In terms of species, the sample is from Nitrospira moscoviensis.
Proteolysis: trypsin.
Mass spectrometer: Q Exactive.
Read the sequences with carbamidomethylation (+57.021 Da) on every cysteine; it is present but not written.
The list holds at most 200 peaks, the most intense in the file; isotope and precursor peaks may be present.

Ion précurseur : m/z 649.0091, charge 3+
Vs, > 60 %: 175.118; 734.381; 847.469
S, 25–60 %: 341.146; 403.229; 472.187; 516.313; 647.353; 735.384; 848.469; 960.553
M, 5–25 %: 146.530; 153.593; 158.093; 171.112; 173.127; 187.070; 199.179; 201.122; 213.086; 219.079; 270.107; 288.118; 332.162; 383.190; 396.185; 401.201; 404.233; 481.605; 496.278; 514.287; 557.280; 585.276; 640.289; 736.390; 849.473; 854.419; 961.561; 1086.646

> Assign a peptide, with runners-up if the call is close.
- IGETLPDQMIISMILDR (99%)

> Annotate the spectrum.
158.093: y1-NH3, 171.112: b2, 173.127: int(IS-CO), 175.118: y1, 187.070: int(GE), 201.122: int(IS), 213.086: int(PD), 219.079: int(SM), 270.107: int(GET-H2O), 288.118: int(GET), 332.162: int(ISM), 341.146: int(PDQ), 383.190: b4-H2O, 401.201: b4, 403.229: y3, 404.233: y3 M+1, 472.187: int(PDQM), 496.278: b5-H2O, 514.287: b5, 516.313: y4, 647.353: y5, 734.381: y6, 735.384: y6 M+1, 736.390: y6 M+2, 847.469: y7, 848.469: y7 M+1, 849.473: y7 M+2, 854.419: b8, 960.553: y8, 961.561: y8 M+1

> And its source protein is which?
Sortilin N-terminal domain-containing protein (NITMOv2_0612, A0A0K2G7W5), residues 244 to 260.

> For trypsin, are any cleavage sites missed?
Missed sites: 0.

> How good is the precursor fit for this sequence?
That is an error of -0.3 ppm, since the calculated m/z is 649.0093.

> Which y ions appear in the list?
y1, y3, y4, y5, y6, y7 and y8.